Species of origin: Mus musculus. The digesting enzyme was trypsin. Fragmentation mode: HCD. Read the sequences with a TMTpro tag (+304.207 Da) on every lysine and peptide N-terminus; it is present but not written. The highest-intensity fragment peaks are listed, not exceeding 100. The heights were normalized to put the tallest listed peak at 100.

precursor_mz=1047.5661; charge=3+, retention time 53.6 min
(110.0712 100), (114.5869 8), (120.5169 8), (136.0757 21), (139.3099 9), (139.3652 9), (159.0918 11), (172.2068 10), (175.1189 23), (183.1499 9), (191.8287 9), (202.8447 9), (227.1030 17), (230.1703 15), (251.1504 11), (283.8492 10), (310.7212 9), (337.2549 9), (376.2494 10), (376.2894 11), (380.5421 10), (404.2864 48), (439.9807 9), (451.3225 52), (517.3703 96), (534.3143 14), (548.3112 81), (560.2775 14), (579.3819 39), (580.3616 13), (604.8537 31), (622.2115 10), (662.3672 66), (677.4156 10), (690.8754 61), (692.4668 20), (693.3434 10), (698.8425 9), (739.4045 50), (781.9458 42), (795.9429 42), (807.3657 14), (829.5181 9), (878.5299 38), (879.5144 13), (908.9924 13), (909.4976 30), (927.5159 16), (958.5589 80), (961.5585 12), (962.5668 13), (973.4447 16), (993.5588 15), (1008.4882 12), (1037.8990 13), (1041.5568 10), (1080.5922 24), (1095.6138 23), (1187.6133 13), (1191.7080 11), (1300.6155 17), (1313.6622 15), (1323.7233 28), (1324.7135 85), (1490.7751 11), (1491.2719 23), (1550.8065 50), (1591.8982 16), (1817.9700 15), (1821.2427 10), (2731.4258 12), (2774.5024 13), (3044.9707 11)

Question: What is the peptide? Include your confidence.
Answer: VIPSQEHLDGPLPEPFSN(+0.98)GEIQK (98%)

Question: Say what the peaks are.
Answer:
- imm H, 110.0712
- b2, 517.3703
- y9, 1324.7135
- b7(2+), 548.3112
- b6, 958.5589
- b9(2+), 662.3672
- b10(2+), 690.8754
- y1, 451.3225
- y11, 1550.8065
- b11(2+), 739.4045
- b1, 404.2864
- b12(2+), 795.9429
- y2, 579.3819
- y5, 878.5299
- b8(2+), 604.8537
- y14(2+), 909.4976
- b9, 1323.7233
- y7, 1080.5922
- b7, 1095.6138
- y3, 692.4668
- internal-PE, 227.1030
- y6, 993.5588
- y14, 1817.9700
- b14(2+), 908.9924
- a1, 376.2894
- internal-HL, 251.1504
- precursor-H2O(3+), 1041.5568
- b5, 829.5181

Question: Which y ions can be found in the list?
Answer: y1, y2, y3, y5, y6, y7, y9, y11 and y14.